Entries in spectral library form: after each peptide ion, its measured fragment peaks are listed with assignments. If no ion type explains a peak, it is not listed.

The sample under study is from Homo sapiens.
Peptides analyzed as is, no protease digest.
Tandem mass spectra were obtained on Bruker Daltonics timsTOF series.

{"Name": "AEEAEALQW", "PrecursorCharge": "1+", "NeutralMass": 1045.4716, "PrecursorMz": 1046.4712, "peaks": [[330.130,12.4,"b3"],[333.152,15.1,"y2"],[401.166,13.2,"b4"],[502.216,9.4,"a5"],[512.207,29.7,"b5-H2O"],[517.270,9.0,"y4"],[530.207,33.3,"b5"],[583.234,10.6,"b6-H2O"],[601.243,100.0,"b6"],[686.324,15.0,"a7"],[696.328,8.6,"b7-H2O"],[714.318,73.6,"b7"],[825.370,13.2,"b8-NH3"],[842.383,31.9,"b8"],[1029.443,19.2,"parent-NH3"]]}
Estimated probability: 99%

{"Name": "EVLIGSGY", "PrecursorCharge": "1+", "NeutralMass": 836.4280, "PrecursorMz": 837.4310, "peaks": [[201.124,8.6,"a2"],[229.116,30.5,"b2"],[326.131,29.6,"y3"],[342.199,98.7,"b3"],[365.140,24.4,"y4-H2O"],[383.150,15.3,"y4"],[427.293,15.4,"a4"],[437.270,10.7,"b4-H2O"],[455.283,35.4,"b4"],[478.227,23.7,"y5-H2O"],[496.236,100.0,"y5"],[512.299,13.2,"b5"],[571.340,19.4,"a6"],[599.330,11.9,"b6"],[609.320,44.6,"y6"],[638.337,11.5,"b7-H2O"],[819.420,18.7,"parent-H2O"]]}
Estimated probability: 99%

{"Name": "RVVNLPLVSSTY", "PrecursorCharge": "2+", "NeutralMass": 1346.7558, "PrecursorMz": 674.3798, "peaks": [[283.124,9.7,"y2"],[469.283,4.7,"b4"],[554.373,8.7,"a5"],[582.369,51.8,"b5"],[679.412,6.2,"b6"],[764.500,5.9,"a7"],[766.393,10.7,"y7"],[792.507,88.8,"b7"],[863.566,9.5,"a8"],[879.469,5.4,"y8"],[891.571,100.0,"b8"],[978.609,33.7,"b9"],[1047.611,10.9,"b10-H2O"],[1065.642,14.6,"b10"],[1148.680,12.2,"b11-H2O"]]}
Estimated probability: 99%

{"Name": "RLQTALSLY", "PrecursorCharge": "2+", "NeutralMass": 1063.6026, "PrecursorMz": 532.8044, "peaks": [[295.155,3.3,"y2"],[385.724,2.9,"b7++"],[398.245,6.6,"b3"],[471.299,2.9,"a4"],[481.281,3.7,"b4-H2O"],[499.291,8.4,"b4"],[542.336,8.7,"a5"],[552.333,3.7,"b5-H2O"],[570.332,36.0,"b5"],[655.417,12.1,"a6"],[683.414,33.2,"b6"],[742.459,10.8,"a7"],[752.437,66.4,"b7-H2O"],[770.446,100.0,"b7"],[855.537,33.2,"a8"],[883.533,40.8,"b8"]]}
Estimated probability: 99%

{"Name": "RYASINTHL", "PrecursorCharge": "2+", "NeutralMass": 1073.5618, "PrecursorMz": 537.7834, "peaks": [[269.155,4.8,"y2"],[478.235,5.4,"b4"],[528.778,2.9,"parent-H2O++"],[563.326,6.3,"a5"],[591.321,17.0,"b5"],[677.368,7.2,"a6"],[684.350,3.1,"y6"],[688.340,4.0,"b6-NH3"],[705.362,38.2,"b6"],[778.414,43.2,"a7"],[788.400,17.5,"b7-H2O"],[806.411,60.2,"b7"],[915.476,17.5,"a8"],[925.453,5.9,"b8-H2O"],[943.459,10.8,"b8"],[1074.558,100.0,"parent"]]}
Estimated probability: 99%

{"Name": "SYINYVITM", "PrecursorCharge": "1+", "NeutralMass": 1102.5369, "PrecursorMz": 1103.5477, "peaks": [[364.180,9.1,"b3"],[377.180,15.2,"int(NYV)"],[391.190,11.2,"int(YIN)"],[460.207,21.3,"b4-H2O"],[477.260,8.0,"int(YVIT)"],[478.224,20.2,"b4"],[490.261,17.0,"int(INYV)"],[613.292,39.2,"a5"],[623.276,49.0,"b5-H2O"],[624.263,25.6,"b5-NH3"],[641.290,100.0,"b5"],[712.363,11.3,"a6"],[722.346,54.8,"b6-H2O"],[723.333,30.6,"b6-NH3"],[740.354,74.9,"b6"],[836.415,10.6,"b7-NH3"],[853.442,19.2,"b7"],[954.495,12.8,"b8"],[1085.509,8.0,"parent-H2O"]]}
Estimated probability: 90%